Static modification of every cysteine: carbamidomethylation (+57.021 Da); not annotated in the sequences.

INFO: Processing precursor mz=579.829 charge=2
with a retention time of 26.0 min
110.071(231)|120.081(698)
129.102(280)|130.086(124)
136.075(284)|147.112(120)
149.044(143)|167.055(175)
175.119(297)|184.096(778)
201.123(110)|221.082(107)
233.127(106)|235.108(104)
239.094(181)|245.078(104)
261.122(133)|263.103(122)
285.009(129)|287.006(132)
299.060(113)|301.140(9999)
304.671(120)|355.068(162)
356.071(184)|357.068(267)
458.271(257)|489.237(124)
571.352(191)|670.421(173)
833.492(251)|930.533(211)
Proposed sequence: K(+100.02)PYVLPSVR (prob. 40%) or none of these (prob. 60%)
Observed mass: 1157.643 Da
Ion assignments: {"136.075": "immonium Y", "175.119": "y(1)+", "201.123": "a(1)+", "458.271": "y(4)+", "489.237": "b(3)+", "571.352": "y(5)+", "670.421": "y(6)+", "833.492": "y(7)+", "930.533": "y(8)+"}

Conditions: This one is from Mus musculus. Sample details: strain: C57BL/6; material: brain tissue; treatment: sham (saline injection); time: 3 days after surgery; extract: succinyllysine-enriched peptides. The sample was digested using trypsin. Acquisition details: instrument Q Exactive HF, fragmentation HCD.